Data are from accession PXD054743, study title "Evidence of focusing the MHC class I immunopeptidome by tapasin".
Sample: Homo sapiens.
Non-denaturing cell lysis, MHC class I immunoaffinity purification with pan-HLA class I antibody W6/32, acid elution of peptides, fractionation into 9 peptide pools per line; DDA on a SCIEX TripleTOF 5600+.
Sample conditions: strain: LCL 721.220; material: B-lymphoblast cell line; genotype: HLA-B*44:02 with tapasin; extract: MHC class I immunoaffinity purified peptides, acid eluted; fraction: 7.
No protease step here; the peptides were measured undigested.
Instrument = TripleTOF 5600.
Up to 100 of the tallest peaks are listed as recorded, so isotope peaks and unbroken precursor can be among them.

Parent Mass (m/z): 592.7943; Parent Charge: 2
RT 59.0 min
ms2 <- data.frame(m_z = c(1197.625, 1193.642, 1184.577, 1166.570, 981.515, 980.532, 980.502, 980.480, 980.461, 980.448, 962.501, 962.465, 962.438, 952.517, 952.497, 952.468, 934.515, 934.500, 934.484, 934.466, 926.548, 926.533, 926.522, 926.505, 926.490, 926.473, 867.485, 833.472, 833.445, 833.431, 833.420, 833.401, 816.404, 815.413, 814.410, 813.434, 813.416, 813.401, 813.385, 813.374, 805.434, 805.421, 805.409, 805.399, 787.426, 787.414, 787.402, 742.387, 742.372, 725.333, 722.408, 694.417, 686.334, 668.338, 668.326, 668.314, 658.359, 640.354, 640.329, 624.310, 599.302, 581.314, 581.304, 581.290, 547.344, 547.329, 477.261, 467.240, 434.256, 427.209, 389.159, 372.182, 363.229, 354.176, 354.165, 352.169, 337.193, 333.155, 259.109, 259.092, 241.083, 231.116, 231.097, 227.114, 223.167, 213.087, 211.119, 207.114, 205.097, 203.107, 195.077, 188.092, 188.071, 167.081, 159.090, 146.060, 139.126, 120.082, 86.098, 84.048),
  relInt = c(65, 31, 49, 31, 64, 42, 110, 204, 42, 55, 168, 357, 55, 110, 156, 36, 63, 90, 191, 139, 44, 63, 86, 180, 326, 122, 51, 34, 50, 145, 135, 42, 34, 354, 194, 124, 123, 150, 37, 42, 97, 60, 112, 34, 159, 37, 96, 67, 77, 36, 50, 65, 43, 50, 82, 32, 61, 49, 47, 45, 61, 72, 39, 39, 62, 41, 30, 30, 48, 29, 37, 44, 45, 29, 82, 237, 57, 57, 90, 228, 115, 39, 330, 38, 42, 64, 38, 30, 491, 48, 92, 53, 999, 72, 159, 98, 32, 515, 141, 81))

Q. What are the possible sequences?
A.
1. EELARSFFW, probability 0.99

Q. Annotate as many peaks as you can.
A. [(86.098, "imm L/I"), (120.082, "imm F"), (159.090, "imm W"), (205.097, "y1"), (231.097, "a2"), (241.083, "b2-18"), (259.092, "b2"), (352.169, "y2"), (354.165, "b3-18"), (372.182, "b3"), (581.304, "b5-18"), (668.338, "b6-18"), (686.334, "b6"), (725.333, "y5-17"), (742.372, "y5"), (805.421, "a7"), (813.401, "y6"), (815.413, "b7-18"), (816.404, "b7-17"), (833.420, "b7"), (926.490, "y7"), (962.465, "b8-18"), (980.480, "b8"), (1184.577, "precursor")]